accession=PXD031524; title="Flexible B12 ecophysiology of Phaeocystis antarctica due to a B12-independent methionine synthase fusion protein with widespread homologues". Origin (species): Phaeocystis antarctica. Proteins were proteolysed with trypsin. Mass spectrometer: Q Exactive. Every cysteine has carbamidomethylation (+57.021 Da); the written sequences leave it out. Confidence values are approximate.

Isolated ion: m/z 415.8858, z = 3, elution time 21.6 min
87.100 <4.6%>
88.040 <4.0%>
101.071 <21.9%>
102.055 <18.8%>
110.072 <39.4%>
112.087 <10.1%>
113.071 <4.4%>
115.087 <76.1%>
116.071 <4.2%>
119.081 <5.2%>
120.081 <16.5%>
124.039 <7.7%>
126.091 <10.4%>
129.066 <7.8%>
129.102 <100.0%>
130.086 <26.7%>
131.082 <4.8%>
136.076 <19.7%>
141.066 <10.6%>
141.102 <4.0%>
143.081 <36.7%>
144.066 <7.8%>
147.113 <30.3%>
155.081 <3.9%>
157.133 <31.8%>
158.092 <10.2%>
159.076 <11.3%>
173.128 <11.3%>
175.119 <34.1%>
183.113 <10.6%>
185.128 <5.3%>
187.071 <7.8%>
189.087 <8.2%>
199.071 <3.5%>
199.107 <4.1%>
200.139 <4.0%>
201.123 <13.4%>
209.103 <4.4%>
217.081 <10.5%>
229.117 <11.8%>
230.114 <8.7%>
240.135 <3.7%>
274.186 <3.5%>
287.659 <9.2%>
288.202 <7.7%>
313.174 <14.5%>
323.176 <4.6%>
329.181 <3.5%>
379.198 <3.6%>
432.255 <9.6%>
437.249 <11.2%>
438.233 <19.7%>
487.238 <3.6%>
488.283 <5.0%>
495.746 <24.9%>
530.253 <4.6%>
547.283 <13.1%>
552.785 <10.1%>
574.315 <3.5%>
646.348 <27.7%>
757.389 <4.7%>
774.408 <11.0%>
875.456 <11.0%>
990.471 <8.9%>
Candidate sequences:
* AALDTQVDREK - 0.99
Modified residues: none
Molecular formula: C51H88N16O20
Monoisotopic mass: 1244.6361 Da
Error: -0.4 ppm
Intensity explained: 53%
Bond coverage: 8 of 10
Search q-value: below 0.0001
Neutral mass: 1244.636 Da
Peaks accounted for: 147.113 is y1, 432.255 is y3, 547.283 is y4, 646.348 is y5, 774.408 is y6, 875.456 is y7, 438.233 is y7^2, 990.471 is y8, 495.746 is y8^2, 143.081 is b2, 129.102 is y1-18, 130.086 is y1-17, 530.253 is y4-17, 757.389 is y6-17, 379.198 is y6-17^2, 487.238 is y8-17^2, 115.087 is a2, 329.181 is internal TQV, 88.040 is immonium D, 101.071 is immonium Q, 102.055 is immonium E, 112.087 is immonium R-17